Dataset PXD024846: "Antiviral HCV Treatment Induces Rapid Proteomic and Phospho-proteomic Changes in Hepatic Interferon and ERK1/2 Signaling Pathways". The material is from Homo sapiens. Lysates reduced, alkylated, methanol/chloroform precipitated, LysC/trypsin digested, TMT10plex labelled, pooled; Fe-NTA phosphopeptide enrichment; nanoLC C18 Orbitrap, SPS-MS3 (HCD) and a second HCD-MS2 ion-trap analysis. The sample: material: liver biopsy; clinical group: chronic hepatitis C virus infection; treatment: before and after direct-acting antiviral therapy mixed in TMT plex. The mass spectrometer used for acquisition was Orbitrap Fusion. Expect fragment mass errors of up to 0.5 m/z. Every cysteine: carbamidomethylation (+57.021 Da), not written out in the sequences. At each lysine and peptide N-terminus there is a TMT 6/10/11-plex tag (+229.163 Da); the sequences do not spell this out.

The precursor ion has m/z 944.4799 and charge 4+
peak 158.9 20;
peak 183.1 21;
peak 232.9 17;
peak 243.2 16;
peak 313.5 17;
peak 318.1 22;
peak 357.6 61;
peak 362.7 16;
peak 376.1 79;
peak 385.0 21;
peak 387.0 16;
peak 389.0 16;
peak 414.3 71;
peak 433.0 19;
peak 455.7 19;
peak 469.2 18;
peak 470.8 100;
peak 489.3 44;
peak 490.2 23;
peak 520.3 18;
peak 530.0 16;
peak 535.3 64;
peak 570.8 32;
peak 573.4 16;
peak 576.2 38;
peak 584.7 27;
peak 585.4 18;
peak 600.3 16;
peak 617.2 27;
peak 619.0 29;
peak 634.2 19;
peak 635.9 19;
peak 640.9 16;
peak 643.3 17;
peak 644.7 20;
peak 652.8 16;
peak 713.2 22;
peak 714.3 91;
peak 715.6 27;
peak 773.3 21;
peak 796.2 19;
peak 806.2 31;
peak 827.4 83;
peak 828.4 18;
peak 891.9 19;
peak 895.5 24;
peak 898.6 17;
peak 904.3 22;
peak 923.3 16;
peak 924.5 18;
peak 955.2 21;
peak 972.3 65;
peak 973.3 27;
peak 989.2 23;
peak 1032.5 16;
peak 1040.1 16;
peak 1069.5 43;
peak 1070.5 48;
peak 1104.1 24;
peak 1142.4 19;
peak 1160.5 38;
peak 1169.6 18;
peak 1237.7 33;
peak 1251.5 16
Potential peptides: {"ATLQALLEVVASDDGDVLDSFQTSPS[+79.9663]TESLK": "more likely than not", "ATLQALLEVVASDDGDVLDSFQTSPST[+79.9663]ESLK": "less likely"}
Protein: Rho GTPase-activating protein 4 (ARHGAP4, P98171); Location: 385-415; Protein's organism: Homo sapiens; Neutral mass: 3773.890 Da
Fragment ions (first sequence): b5++ (357.6), y1+ (376.1), b7++ (470.8), y2+ (489.3), y3+ (576.2), b4+ (643.3), b5+ (714.3), b6+ (827.4), b6+ iso1 (828.4), y6+ (973.3), y16++ (1032.5), b8+ (1069.5), y7+ (1070.5), y9-H3PO4+ (1160.5)